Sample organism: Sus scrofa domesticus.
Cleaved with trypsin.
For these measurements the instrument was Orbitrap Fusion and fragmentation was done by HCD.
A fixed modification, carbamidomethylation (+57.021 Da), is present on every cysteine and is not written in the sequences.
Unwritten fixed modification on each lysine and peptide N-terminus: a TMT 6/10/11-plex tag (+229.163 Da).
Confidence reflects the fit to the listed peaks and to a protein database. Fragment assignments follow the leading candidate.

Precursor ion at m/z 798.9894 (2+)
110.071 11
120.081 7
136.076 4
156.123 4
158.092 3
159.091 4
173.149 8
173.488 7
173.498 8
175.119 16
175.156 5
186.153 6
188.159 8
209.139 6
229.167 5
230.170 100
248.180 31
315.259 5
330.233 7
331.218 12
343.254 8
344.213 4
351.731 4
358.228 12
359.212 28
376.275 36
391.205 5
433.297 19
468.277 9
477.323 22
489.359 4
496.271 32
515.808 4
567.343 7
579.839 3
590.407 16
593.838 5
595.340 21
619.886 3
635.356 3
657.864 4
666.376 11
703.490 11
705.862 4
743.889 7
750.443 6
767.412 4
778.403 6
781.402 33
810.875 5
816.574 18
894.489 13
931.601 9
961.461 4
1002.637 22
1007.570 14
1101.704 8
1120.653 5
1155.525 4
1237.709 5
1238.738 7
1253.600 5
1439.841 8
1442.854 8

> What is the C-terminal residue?
K = lysine.

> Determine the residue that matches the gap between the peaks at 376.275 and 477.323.
The observed gap, 101.048, agrees with the residue mass of threonine (T), 101.048.

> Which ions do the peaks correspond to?
Imm-H at 110.071; whole tag at 230.170; a1+ at 331.218; b1+ at 359.212; y1+ at 376.275; b5++ at 391.205; a2+ at 468.277; y2+ at 477.323; b2+ at 496.271; a3+ at 567.343; y3+ at 590.407; b3+ at 595.340; y9++ at 619.886; b4+ at 666.376; y4+ at 703.490; b5+ at 781.402; y5+ at 816.574; b6+ at 894.489; y6+ at 931.601; y7+ at 1002.637; b7+ at 1007.570; y8+ at 1101.704; b8+ at 1120.653

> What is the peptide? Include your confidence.
EHVADLLLTK
ID confidence: very high
Could also be: n/a

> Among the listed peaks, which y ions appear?
y1, y2, y3, y4, y5, y6, y7, y8 and y9.

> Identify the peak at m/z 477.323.
m/z 477.323 is assigned as y2+, that is, the last 2 residues (TK), charge 1+.

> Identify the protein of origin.
Orosomucoid 1 (ORM1, A0A8D1M5U1), residues 114 to 123; the same sequence is also encoded elsewhere (other genes: 4).